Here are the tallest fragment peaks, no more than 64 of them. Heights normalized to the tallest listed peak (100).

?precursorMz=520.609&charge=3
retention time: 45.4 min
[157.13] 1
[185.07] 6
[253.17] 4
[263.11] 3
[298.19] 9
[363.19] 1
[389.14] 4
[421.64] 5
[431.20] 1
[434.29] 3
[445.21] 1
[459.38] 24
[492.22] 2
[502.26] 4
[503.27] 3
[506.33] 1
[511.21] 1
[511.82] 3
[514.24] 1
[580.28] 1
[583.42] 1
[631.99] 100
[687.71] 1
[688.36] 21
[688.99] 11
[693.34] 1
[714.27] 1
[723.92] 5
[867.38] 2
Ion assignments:
185.07,b2
298.19,b3
389.14,y11+++
421.64,y12+++
459.38,y13+++
580.28,b7
631.99,y12++
688.36,y13++
693.34,b8
723.92,y14++
867.38,y7
Ranked matches:
#1 LALPGAGIPFWSHHG, probability 0.90
Modifications: none; Intensity explained: 79%; Bond coverage: 6 of 14; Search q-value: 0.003; Specificity: one end was not made by the enzyme; Residues the ladder does not order: G5-G7, P9-G15

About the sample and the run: Recorded for this sample: run type: standard; material: synthetic tryptic peptide pool. Instrument: Orbitrap Fusion ETD (fragmentation by CID). Fragment masses are of low resolution, good to about 0.5 m/z. The peptides are synthetic standards.